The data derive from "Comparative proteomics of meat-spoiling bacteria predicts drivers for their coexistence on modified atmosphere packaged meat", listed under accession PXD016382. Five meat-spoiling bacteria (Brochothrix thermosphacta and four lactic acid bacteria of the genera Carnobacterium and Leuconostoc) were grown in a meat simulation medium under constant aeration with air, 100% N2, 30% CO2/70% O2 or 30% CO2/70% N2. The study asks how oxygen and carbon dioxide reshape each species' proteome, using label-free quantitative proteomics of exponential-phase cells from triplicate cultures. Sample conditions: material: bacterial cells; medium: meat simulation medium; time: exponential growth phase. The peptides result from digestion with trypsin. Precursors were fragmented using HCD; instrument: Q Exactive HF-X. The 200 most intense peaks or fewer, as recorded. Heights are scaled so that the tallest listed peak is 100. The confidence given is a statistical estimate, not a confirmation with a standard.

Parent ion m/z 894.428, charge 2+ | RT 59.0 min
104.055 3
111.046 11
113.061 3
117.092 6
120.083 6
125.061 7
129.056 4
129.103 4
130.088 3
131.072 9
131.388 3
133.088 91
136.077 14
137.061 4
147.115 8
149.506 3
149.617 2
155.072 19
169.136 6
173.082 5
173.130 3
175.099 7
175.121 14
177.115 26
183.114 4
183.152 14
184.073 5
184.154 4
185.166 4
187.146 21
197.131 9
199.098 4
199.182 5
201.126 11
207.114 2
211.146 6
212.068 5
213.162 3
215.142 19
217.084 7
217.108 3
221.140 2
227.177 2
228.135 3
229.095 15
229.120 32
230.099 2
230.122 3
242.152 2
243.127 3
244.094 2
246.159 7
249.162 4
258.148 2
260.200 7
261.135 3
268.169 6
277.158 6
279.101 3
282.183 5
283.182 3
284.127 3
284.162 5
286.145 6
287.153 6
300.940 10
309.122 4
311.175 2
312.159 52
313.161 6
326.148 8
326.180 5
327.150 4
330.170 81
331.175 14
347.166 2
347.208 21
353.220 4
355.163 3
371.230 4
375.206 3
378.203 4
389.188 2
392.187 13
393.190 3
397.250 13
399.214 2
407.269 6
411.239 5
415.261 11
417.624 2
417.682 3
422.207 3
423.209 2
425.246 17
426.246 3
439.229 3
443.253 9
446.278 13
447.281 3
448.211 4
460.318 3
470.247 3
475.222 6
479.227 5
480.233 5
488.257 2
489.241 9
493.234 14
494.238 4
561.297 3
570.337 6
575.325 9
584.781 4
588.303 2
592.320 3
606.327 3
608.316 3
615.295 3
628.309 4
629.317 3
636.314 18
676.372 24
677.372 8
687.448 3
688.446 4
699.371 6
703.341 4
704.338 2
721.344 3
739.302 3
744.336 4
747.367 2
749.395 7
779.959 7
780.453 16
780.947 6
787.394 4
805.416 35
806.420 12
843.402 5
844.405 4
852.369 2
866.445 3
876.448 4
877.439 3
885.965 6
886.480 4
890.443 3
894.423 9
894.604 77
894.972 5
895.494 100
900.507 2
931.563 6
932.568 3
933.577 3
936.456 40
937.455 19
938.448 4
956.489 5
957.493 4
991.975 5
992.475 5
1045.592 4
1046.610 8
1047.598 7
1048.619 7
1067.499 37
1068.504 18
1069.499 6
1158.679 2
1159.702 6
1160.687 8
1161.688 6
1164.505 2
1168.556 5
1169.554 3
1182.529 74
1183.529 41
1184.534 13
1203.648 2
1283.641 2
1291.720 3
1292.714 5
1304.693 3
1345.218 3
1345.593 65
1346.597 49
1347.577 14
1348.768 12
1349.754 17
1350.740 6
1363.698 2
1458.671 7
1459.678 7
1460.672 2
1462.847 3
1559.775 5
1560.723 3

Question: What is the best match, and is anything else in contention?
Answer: IDTLYDMMETEVTAR
Estimated confidence: 99%

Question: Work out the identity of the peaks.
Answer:
- 175.121: y1
- 246.159: y2
- 347.208: y3
- 446.278: y4
- 575.325: y5
- 676.372: y6
- 805.416: y7
- 936.456: y8
- 1067.499: y9
- 1182.529: y10
- 1345.593: y11
- 1458.671: y12
- 229.120: b2
- 330.170: b3
- 443.253: b4
- 606.327: b5
- 721.344: b6
- 312.159: b3-H2O
- 425.246: b4-H2O
- 703.341: b6-H2O
- 201.126: a2
- 415.261: a4
- 894.423: prec++
- 187.146: internal TL-CO
- 197.131: internal TL-H2O
- 215.142: internal TL
- 217.084: internal DT
- 249.162: internal LY-CO
- 277.158: internal LY
- 279.101: internal YD
- 392.187: internal LYD
- 493.234: internal DTLY
- 104.055: imm M
- 136.077: imm Y
- 230.122: b2 iso1
- 313.161: b3-H2O iso1
- 331.175: b3 iso1
- 393.190: internal LYD iso1
- 426.246: b4-H2O iso1
- 447.281: y4 iso1
- 494.238: internal DTLY iso1
- 677.372: y6 iso1
- 704.338: b6-H2O iso1
- 806.420: y7 iso1
- 937.455: y8 iso1
- 1068.504: y9 iso1
- 1069.499: y9 iso2
- 1183.529: y10 iso1
- 1184.534: y10 iso2
- 1346.597: y11 iso1
- 1459.678: y12 iso1
- 1460.672: y12 iso2